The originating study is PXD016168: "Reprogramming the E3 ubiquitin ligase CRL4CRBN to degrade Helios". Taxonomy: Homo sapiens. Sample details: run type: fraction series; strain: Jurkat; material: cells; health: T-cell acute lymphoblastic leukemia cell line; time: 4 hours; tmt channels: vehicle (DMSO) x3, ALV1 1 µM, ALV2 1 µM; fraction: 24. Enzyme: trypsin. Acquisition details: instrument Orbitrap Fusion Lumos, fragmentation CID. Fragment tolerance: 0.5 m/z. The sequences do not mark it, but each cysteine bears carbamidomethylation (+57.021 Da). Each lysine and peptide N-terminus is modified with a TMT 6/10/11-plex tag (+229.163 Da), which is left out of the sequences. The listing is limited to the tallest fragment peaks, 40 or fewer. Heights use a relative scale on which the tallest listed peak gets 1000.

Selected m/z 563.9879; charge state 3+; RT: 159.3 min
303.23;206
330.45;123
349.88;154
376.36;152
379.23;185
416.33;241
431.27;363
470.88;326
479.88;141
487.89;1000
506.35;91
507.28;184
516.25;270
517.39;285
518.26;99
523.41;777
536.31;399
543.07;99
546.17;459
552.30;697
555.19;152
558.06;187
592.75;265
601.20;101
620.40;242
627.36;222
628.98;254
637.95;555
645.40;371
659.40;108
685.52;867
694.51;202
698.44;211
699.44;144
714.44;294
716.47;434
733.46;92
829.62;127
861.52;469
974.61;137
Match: QLNEFLAQTLQR (99%)
Molecular formula: C72[13C]4H125N20[15N]O22
Theoretical neutral mass: 1688.9413 Da
Explained intensity: 61%
Bonds covered: 7 of 11
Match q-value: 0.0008
From protein: Leukotriene A-4 hydrolase (LTA4H, P09960)
Observed mass: 1688.942 Da
Residues whose order the peaks leave open: Q1-E4, Q11-R12
Ions assigned:
y2 303.23
y3 416.33
y4 517.39
y5 645.40
y6 716.47
y7 829.62
b4 714.44
b5 861.52
b6 974.61
b6^2 487.89
b7^2 523.41
b9^2 637.95
b10^2 694.51
y5-18 627.36
y6-18 698.44
y6-18^2 349.88
b9-18^2 628.98
b10-18^2 685.52
p-18^3 558.06
y4 M+1 518.26